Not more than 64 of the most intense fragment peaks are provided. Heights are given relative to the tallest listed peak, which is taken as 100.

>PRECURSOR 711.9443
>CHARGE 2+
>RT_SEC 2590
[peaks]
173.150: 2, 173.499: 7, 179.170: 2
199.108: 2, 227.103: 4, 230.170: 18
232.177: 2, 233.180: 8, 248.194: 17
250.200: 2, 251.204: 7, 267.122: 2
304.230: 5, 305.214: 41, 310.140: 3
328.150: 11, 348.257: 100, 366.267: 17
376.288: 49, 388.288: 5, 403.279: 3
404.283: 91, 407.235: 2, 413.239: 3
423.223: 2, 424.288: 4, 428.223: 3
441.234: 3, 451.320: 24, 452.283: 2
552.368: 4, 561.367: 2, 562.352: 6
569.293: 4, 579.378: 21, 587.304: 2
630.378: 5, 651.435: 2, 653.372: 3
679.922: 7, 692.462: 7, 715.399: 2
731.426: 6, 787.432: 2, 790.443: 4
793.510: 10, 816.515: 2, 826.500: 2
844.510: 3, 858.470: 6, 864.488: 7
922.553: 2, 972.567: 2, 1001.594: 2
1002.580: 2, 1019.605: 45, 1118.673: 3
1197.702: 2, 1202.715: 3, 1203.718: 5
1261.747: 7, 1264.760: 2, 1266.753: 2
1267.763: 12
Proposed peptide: [+304.2071]-VPETIQK[+304.2071], 99%
Modifications: a TMTpro tag on the N-terminus and a TMTpro tag on K7
Molecular formula: C52[13C]14H113N11[15N]4O18
Theoretical neutral mass: 1421.8739 Da
Mass error: +0.1 ppm
Matched intensity: 55%
Source protein: GTP:AMP phosphotransferase AK3, mitochondrial (Ak3, P29411)
Position in protein: 216-222
Organism: Rattus norvegicus
Neutral mass: 1421.874 Da
Peak labels: int(PE-CO) at 199.108, int(PE) at 227.103, whole tag at 305.214, int(PET-H2O) at 310.140, int(PET) at 328.150, a1 at 376.288, b1 at 404.283, int(PETI) at 441.234, y1 at 451.320, y2-H2O at 561.367, y2-NH3 at 562.352, int(PETIQ) at 569.293, y2 at 579.378, b3 at 630.378, y3 at 692.462, b4 at 731.426, y4 at 793.510, a5 at 816.515, b5-H2O at 826.500, b5 at 844.510, y5 at 922.553, b6 at 972.567, y6-H2O at 1001.594, y6-NH3 at 1002.580, y6 at 1019.605

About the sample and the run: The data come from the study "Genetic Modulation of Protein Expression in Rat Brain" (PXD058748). The sample under study is from Rattus norvegicus. Recorded for this sample: material: whole brain. Proteolysis: trypsin. Precursors were fragmented using HCD; instrument: Orbitrap Fusion.